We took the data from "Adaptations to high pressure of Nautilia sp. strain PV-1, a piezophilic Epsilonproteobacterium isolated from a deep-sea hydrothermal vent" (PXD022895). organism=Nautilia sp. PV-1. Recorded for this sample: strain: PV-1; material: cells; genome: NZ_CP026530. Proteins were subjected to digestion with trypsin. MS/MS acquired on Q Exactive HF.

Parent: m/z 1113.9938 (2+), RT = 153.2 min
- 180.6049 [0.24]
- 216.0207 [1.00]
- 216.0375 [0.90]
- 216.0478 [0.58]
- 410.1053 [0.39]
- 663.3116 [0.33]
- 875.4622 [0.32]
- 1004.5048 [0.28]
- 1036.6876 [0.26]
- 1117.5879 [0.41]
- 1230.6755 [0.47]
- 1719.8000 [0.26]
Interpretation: M[Oxidation]DM[Oxidation]VDDEELLELVEMEVR
Confidence: fairly high, 90%
Next best: none close
PTMs: oxidation on M1 and oxidation on M3; Formula: C91H151N21O37S3; Cleavages seen: 6 of 17; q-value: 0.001; Neutral mass: 2225.973 Da; Stretches of unproven order: M1-M3, V4-E8, L12-V13, E14-R18
What each peak is:
  663.3116 y5
  875.4622 y7
  1004.5048 y8
  1117.5879 y9
  1230.6755 y10
  410.1053 b3